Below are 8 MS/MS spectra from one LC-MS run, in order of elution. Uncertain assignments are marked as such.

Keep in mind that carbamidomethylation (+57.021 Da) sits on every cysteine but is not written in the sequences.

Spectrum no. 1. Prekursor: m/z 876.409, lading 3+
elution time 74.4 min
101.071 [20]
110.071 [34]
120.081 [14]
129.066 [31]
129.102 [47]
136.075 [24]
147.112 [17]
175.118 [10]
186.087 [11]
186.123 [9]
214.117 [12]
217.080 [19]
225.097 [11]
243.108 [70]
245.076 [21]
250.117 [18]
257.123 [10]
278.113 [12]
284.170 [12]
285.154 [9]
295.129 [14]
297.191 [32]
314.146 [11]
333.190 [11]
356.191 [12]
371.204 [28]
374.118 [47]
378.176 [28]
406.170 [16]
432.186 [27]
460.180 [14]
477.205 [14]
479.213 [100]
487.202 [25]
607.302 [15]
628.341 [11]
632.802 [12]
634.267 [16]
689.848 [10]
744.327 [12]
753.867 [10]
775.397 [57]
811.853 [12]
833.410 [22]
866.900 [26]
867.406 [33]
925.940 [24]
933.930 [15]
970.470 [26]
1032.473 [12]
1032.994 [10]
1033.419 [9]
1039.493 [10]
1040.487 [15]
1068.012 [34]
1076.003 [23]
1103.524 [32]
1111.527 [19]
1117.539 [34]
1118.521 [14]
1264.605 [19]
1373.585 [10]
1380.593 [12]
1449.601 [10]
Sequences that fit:
* GANYAANVVIQH[Oxidation]SSCTYPAKPSFE (prob. 70%)
Peaks accounted for: y2 at 295.13 | y4 at 479.21 | y5 at 607.30 | y7 at 775.40 | y9 at 1039.49 | y12 at 1373.59 | y16++ at 933.93 | y18++ at 1040.49 | y19++ at 1076.00 | y20++ at 1111.53 | b2 at 129.07 | b3 at 243.11 | b4 at 406.17 | b5 at 477.21 | b3-H2O at 225.10 | b5-NH3 at 460.18 | b8-NH3 at 744.33 | a2 at 101.07 | a4 at 378.18 | int. AAN at 257.12 | int. ANV at 285.15 | int. PAK at 297.19 | int. AANV at 356.19 | int. PAKPSF at 628.34 | immonium H at 110.07 | immonium F at 120.08 | immonium Y at 136.08

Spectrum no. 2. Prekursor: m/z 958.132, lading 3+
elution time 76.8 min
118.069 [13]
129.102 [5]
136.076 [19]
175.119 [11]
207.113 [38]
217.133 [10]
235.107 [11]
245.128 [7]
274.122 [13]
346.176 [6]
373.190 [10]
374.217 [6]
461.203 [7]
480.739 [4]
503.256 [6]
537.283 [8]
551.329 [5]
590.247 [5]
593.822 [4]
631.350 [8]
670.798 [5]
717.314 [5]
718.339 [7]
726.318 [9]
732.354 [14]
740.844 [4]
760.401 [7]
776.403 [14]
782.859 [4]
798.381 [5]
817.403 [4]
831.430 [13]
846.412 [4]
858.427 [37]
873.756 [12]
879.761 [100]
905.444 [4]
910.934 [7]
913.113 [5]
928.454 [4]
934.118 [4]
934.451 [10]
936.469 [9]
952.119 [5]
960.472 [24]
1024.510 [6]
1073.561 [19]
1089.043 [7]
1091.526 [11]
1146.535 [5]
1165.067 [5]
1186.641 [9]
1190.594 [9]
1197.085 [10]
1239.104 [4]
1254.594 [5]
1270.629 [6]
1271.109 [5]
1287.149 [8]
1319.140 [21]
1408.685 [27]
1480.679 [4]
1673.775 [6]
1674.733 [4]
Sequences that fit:
* AYPFTDEKVEEM[Oxidation]TQILEAEKEAQR at M+1 (prob. 99%)
Peaks accounted for: y1 at 175.12 | y3 at 374.22 | y4 at 503.26 | y5 at 631.35 | y6 at 760.40 | y7 at 831.43 | y8 at 960.47 | y8++ at 480.74 | y9 at 1073.56 | y9++ at 537.28 | y10 at 1186.64 | y10++ at 593.82 | y14++ at 846.41 | y15++ at 910.93 | y17++ at 1024.51 | y18++ at 1089.04 | y19++ at 1146.54 | y20++ at 1197.09 | y21++ at 1270.63 | y22++ at 1319.14 | y22+++ at 879.76 | y23+++ at 934.12 | b2 at 235.11 | a2 at 207.11 | precursor-NH3+++ at 952.12 | int. PFT at 346.18 | int. PFTD at 461.20 | int. PFTDE at 590.25 | int. PFTDEK at 718.34 | immonium Y at 136.08 | y23+++ 13C at 934.45

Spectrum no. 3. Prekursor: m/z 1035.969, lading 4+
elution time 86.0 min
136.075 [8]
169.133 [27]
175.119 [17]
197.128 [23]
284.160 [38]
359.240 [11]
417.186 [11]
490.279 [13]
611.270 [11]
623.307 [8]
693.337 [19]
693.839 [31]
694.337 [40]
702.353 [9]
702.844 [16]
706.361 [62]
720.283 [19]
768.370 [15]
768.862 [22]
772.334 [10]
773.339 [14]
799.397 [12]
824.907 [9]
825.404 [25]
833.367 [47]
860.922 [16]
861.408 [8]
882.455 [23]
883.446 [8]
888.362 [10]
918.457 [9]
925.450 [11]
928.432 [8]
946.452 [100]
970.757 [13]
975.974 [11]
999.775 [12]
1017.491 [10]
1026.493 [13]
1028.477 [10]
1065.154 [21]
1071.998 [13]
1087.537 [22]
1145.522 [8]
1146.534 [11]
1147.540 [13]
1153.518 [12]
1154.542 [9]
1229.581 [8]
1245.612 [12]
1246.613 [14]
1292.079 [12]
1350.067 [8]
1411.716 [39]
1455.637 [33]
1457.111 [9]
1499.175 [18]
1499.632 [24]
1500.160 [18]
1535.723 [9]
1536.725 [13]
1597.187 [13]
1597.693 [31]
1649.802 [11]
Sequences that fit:
* M[Oxidation]KDEAELIPVSPDDGGYYSSENQGEPNISMEHLMAIR at M+2 (prob. 90%)
Peaks accounted for: y1 at 175.12 | y3 at 359.24 | y4 at 490.28 | y9 at 1087.54 | y12 at 1411.72 | y12++ at 706.36 | y14++ at 799.40 | y18++ at 1028.48 | y19++ at 1072.00 | y20++ at 1153.52 | y23++ at 1292.08 | y26++ at 1455.64 | y26+++ at 970.76 | y27+++ at 999.78 | y29+++ at 1065.15 | b6 at 720.28 | b7 at 833.37 | b7++ at 417.19 | b8 at 946.45 | b8-CH4SO at 882.46 | b8-H2O at 928.43 | a8 at 918.46 | int. PV-CO at 169.13 | int. PV at 197.13 | int. PVS at 284.16 | int. PVSPDD at 611.27 | immonium Y at 136.08

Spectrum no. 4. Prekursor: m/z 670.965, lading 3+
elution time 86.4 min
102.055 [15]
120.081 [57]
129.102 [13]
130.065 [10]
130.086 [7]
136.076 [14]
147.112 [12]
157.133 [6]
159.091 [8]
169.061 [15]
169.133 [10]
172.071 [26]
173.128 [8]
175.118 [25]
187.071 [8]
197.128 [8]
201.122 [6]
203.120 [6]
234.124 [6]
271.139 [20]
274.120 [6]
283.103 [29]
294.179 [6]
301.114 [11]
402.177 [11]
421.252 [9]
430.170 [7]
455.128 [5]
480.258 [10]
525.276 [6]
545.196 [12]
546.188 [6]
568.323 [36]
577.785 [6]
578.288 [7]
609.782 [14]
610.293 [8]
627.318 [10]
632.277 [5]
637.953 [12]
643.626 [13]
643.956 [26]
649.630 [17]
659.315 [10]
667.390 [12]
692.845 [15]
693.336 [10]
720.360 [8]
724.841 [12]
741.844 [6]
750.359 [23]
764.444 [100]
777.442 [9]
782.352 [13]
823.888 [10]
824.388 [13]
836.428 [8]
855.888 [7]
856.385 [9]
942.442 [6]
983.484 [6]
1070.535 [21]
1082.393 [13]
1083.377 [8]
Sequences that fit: unassigned

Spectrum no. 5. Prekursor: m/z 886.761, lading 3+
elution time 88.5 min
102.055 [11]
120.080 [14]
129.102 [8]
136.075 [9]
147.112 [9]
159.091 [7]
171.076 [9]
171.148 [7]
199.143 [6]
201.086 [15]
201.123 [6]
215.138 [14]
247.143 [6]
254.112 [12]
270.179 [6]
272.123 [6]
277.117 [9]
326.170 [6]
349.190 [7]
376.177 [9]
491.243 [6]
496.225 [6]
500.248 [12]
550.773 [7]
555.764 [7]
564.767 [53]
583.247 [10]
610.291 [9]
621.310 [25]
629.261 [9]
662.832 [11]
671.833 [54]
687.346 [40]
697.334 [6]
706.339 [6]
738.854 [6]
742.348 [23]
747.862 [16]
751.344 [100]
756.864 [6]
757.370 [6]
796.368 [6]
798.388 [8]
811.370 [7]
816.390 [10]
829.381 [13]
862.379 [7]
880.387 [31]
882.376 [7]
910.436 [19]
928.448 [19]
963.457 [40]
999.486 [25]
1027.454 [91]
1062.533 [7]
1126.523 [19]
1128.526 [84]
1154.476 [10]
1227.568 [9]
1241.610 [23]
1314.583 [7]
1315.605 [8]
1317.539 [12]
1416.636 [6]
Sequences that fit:
* AYHEQLSVAEITSTVFEPASM[Oxidation]MAK at M+2 (prob. 90%)
* AYHEQLSVAEITSTVFEPASMM[Oxidation]AK at M+2 (prob. 10%)
Peaks accounted for, assuming the first: y1 at 147.11 | y3 at 349.19 | y4 at 496.23 | y7 at 751.34 | y7++ at 376.18 | y8 at 880.39 | y9 at 1027.45 | y10 at 1126.52 | y11 at 1227.57 | b5 at 629.26 | b6 at 742.35 | b7 at 829.38 | b8 at 928.45 | b9 at 999.49 | b9++ at 500.25 | b10 at 1128.53 | b10++ at 564.77 | b11 at 1241.61 | b11++ at 621.31 | b12++ at 671.83 | y1-H2O at 129.10 | y2-NH3 at 201.12 | y7-CH4SO at 687.35 | y8-CH4SO at 816.39 | y8-H2O at 862.38 | y9-CH4SO at 963.46 | b7-H2O at 811.37 | b8-H2O at 910.44 | b9-H2O++ at 491.24 | b10-H2O++ at 555.76 | b12-H2O++ at 662.83 | b13-H2O++ at 706.34 | b14-H2O++ at 756.86 | int. AE at 201.09 | int. IT at 215.14 | int. VF at 247.14 | int. FE at 277.12 | immonium E at 102.06 | immonium F at 120.08 | immonium Y at 136.08 | b14-H2O++ 13C at 757.37

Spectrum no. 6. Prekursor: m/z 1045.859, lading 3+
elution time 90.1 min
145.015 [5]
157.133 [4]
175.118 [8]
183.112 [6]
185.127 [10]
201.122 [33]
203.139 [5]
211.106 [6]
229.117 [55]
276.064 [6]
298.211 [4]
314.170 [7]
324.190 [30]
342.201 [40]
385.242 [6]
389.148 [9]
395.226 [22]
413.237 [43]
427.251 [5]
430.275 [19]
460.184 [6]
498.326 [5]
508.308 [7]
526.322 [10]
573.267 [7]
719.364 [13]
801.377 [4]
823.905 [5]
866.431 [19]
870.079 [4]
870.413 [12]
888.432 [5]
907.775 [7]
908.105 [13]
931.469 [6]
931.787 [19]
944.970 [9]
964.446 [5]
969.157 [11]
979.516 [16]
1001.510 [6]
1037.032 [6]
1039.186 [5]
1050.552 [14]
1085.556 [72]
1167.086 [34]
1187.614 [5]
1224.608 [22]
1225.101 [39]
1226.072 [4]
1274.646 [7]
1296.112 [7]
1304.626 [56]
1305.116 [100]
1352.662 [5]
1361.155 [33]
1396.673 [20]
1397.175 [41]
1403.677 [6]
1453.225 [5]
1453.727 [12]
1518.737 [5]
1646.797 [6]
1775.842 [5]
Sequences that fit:
* EVLALCDYPALLEKDESHALFSSDAIAR at M+2 (prob. 99%)
Peaks accounted for: y1 at 175.12 | y4 at 430.28 | y7 at 719.36 | y8 at 866.43 | y9 at 979.52 | y10 at 1050.55 | y11 at 1187.61 | y12 at 1274.65 | y13 at 1403.68 | y15 at 1646.80 | y15++ at 823.91 | y16 at 1775.84 | y16++ at 888.43 | y17++ at 944.97 | y18++ at 1001.51 | y19++ at 1037.03 | y20++ at 1085.56 | y21++ at 1167.09 | y22++ at 1224.61 | y23++ at 1304.63 | y24++ at 1361.16 | y25++ at 1396.67 | y26++ at 1453.23 | b2 at 229.12 | b3 at 342.20 | b4 at 413.24 | b5 at 526.32 | b7 at 801.38 | b8 at 964.45 | y23-NH3++ at 1296.11 | b2-H2O at 211.11 | b3-H2O at 324.19 | b4-H2O at 395.23 | b5-H2O at 508.31 | a2 at 201.12 | a4 at 385.24 | a5 at 498.33 | precursor-H2O+++ at 1039.19 | int. LA-CO at 157.13 | int. LA at 185.13 | int. CD at 276.06 | int. LAL at 298.21 | int. LCD at 389.15 | int. ALLE at 427.25 | int. ALCD at 460.18 | y22++ 13C at 1225.10 | y23++ 13C at 1305.12 | y25++ 13C at 1397.18 | y26++ 13C at 1453.73

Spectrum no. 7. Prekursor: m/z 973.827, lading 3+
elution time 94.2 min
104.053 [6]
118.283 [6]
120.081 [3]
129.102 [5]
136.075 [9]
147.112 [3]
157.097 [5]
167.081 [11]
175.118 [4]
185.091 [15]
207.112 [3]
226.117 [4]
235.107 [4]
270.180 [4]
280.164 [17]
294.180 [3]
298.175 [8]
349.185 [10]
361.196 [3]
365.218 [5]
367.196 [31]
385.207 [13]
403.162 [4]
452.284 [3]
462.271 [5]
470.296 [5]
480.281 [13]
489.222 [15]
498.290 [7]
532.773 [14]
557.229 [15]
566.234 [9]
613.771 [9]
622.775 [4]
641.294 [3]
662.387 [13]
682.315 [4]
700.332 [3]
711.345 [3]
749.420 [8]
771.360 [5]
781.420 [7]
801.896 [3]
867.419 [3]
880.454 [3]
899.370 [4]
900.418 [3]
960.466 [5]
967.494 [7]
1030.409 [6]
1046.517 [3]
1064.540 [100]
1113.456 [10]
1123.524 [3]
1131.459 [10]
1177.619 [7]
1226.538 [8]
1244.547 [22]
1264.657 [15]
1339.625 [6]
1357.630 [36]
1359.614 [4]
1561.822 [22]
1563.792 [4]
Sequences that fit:
* YAYKDEEMTLIPSISLPSMSPTVAFK at M+1 (prob. 99%)
Peaks accounted for: y1 at 147.11 | y2 at 294.18 | y3 at 365.22 | y6 at 662.39 | y7 at 749.42 | y8 at 880.45 | y9 at 967.49 | y10 at 1064.54 | y10++ at 532.77 | y11 at 1177.62 | y12 at 1264.66 | y15 at 1561.82 | y15++ at 781.42 | b2 at 235.11 | b5 at 641.29 | b7 at 899.37 | b8 at 1030.41 | b9 at 1131.46 | b9++ at 566.23 | b10 at 1244.55 | b10++ at 622.78 | b11 at 1357.63 | b13++ at 771.36 | y1-H2O at 129.10 | y10-H2O at 1046.52 | b9-H2O at 1113.46 | b9-H2O++ at 557.23 | b10-H2O at 1226.54 | b10-H2O++ at 613.77 | b11-H2O at 1339.63 | a2 at 207.11 | int. PS-CO at 157.10 | int. PS-H2O at 167.08 | int. PS at 185.09 | int. IPS-H2O at 280.16 | int. IPS at 298.18 | int. PSIS at 385.21 | int. PSMS at 403.16 | int. PSISL at 498.29 | immonium M at 104.05 | immonium F at 120.08 | immonium Y at 136.08

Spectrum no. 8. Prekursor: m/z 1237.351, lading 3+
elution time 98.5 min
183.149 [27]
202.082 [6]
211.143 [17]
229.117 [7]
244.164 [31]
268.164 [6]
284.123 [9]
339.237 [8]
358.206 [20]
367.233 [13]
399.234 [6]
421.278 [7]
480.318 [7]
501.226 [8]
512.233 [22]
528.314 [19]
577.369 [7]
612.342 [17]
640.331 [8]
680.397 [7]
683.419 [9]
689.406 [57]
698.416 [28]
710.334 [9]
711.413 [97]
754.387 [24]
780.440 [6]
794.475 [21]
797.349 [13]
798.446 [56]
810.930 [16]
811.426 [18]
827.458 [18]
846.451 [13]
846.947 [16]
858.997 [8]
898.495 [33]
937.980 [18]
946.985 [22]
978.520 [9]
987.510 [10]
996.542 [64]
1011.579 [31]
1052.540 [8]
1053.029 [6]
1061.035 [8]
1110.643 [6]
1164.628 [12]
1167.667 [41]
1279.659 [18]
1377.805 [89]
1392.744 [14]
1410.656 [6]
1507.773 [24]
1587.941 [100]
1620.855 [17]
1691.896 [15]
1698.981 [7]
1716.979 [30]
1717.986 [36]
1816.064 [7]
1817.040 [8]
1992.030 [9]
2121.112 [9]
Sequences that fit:
* RLENVVSPTPADIDIANSVEPLPIGVIAEGLGLNPK at M+2 (prob. 99%)
Peaks accounted for: y2 at 244.16 | y3 at 358.21 | y5 at 528.31 | y7 at 698.42 | y8 at 827.46 | y9 at 898.50 | y10 at 1011.58 | y11 at 1110.64 | y12 at 1167.67 | y14 at 1377.81 | y14++ at 689.41 | y16 at 1587.94 | y16++ at 794.48 | y17 at 1716.98 | y17++ at 859.00 | y18 at 1816.06 | b3 at 399.23 | b5 at 612.34 | b6 at 711.41 | b7 at 798.45 | b9 at 996.54 | b11 at 1164.63 | b12 at 1279.66 | b12++ at 640.33 | b13 at 1392.74 | b14 at 1507.77 | b14++ at 754.39 | b15 at 1620.86 | b15++ at 810.93 | b16 at 1691.90 | b16++ at 846.45 | b18++ at 946.99 | b19 at 1992.03 | b20++ at 1061.04 | y14-H2O++ at 680.40 | y17-H2O at 1698.98 | b7-H2O at 780.44 | b18-H2O++ at 937.98 | b19-H2O++ at 987.51 | a6 at 683.42 | int. PL-CO at 183.15 | int. NS at 202.08 | int. PL at 211.14 | int. DI at 229.12 | int. PIG at 268.16 | int. PAD at 284.12 | int. PIGV at 367.23 | int. PLPI at 421.28 | int. PIGVI at 480.32 | int. PADID at 512.23 | int. PLPIGV at 577.37 | b15++ 13C at 811.43 | b16++ 13C at 846.95 | y17 13C at 1717.99

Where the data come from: Species: Marchantia polymorpha. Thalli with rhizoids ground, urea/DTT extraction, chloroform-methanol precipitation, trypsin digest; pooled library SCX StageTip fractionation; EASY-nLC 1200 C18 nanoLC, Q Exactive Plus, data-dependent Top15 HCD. Recorded for this sample: run type: fraction series; material: thallus with rhizoids; pooled conditions: Tak-1, Tak-2, Mpfer-1, Mpmri-1; extract: strong cation exchange fractionation; fraction: SCX fraction 8. Digestion enzyme: trypsin. Acquisition: HCD on Q Exactive Plus.